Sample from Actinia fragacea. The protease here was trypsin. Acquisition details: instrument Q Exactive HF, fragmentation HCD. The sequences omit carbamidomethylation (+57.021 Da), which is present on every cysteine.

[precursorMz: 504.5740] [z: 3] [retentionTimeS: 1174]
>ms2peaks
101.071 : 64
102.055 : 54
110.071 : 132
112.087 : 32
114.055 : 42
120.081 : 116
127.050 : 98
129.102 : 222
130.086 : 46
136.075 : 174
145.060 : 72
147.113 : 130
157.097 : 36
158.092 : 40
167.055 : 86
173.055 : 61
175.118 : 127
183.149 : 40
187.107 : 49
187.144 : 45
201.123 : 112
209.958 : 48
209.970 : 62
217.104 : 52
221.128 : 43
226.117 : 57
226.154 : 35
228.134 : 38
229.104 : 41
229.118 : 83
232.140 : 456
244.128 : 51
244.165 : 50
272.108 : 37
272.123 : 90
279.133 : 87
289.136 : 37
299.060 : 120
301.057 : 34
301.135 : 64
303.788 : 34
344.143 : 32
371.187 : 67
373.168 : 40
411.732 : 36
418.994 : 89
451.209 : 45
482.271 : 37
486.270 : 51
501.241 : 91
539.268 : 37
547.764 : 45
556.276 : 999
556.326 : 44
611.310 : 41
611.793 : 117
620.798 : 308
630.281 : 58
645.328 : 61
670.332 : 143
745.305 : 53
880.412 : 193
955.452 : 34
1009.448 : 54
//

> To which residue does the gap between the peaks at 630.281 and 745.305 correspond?
Subtraction gives 115.024, which matches the residue mass of aspartate (D) (115.027).

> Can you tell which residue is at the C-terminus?
It is arginine (R).

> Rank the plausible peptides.
GDVEPIRDEGPDGR
Certainty: secure, 99%

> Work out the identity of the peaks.
y1 at 175.118; y2 at 232.140; y5 at 501.241; y6 at 630.281; y7 at 745.305; y8++ at 451.209; y10++ at 556.276; y11++ at 620.798; y12++ at 670.332; b2 at 173.055; b3 at 272.123; y1-NH3 at 158.092; y10-NH3++ at 547.764; y11-H2O++ at 611.793; a2 at 145.060; a3 at 244.128; int VE-CO at 201.123; int VE at 229.118; int DVE at 344.143; int PIRD at 482.271; int PIRDE at 611.310; E immonium at 102.055; R-NH3 immonium at 112.087

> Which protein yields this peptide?
Uncharacterized protein LOC116305851 isoform X1 (LOC116305851, A0A6P8IWC8, Actinia tenebrosa), residues 52 to 65.

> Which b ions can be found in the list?
b2 and b3.

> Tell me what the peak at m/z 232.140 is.
The peak at m/z 232.140 comes from y2, that is, the last 2 residues (GR), charge 1+.

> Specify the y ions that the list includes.
y1, y2, y5, y6, y7, y8, y10, y11 and y12.